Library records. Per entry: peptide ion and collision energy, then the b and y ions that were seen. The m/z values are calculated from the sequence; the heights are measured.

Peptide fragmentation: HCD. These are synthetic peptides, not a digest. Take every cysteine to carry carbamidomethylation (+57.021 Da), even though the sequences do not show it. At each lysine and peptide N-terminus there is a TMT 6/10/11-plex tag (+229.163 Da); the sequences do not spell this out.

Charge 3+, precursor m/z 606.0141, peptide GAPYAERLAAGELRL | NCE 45
m/z=842.509, I=16, ann=y8
m/z=818.425, I=14, ann=b6
m/z=765.425, I=8, ann=y14^2
m/z=764.920, I=6, ann=b13^2
m/z=729.425, I=44, ann=y7
m/z=708.378, I=22, ann=b12^2
m/z=689.382, I=32, ann=b5
m/z=658.388, I=18, ann=y6
m/z=643.856, I=18, ann=b11^2
m/z=618.345, I=58, ann=b4
m/z=587.351, I=12, ann=y5
m/z=579.827, I=9, ann=b9^2
m/z=530.330, I=5, ann=y4
m/z=499.809, I=3, ann=y9^2
m/z=487.766, I=14, ann=b7^2
m/z=455.282, I=7, ann=b3
m/z=401.287, I=47, ann=y3
m/z=358.229, I=94, ann=b2
m/z=288.203, I=100, ann=y2
m/z=132.102, I=9, ann=y1

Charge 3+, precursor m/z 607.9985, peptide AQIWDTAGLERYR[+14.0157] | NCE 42
m/z=1072.562, I=4, ann=b8
m/z=979.532, I=4, ann=y8
m/z=944.504, I=6, ann=b6
m/z=843.456, I=26, ann=b5
m/z=807.447, I=4, ann=y6
m/z=735.899, I=3, ann=b11^2
m/z=728.429, I=7, ann=b4
m/z=697.365, I=4, ann=y11^2
m/z=640.823, I=7, ann=y10^2
m/z=637.342, I=7, ann=y4
m/z=542.350, I=62, ann=b3
m/z=508.299, I=5, ann=y3
m/z=490.270, I=58, ann=y8^2
m/z=439.746, I=7, ann=y7^2
m/z=429.266, I=100, ann=b2
m/z=404.227, I=4, ann=y6^2
m/z=352.198, I=12, ann=y2
m/z=301.207, I=28, ann=b1
m/z=254.653, I=18, ann=y3^2
m/z=189.135, I=46, ann=y1

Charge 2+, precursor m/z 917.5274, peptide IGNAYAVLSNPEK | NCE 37
m/z=1491.800, I=4, ann=y12
m/z=1458.779, I=2, ann=b12
m/z=1320.736, I=2, ann=y10
m/z=1249.699, I=5, ann=y9
m/z=1232.684, I=13, ann=b10
m/z=1118.641, I=10, ann=b9
m/z=1086.636, I=9, ann=y8
m/z=1031.609, I=20, ann=b8
m/z=1015.599, I=10, ann=y7
m/z=918.525, I=42, ann=b7
m/z=916.530, I=21, ann=y6
m/z=819.456, I=60, ann=b6
m/z=803.446, I=27, ann=y5
m/z=748.419, I=45, ann=b5
m/z=716.414, I=20, ann=y4
m/z=602.371, I=100, ann=y3
m/z=585.356, I=43, ann=b4
m/z=514.319, I=41, ann=b3
m/z=505.318, I=5, ann=y2
m/z=400.276, I=17, ann=b2
m/z=376.276, I=62, ann=y1
m/z=343.254, I=33, ann=b1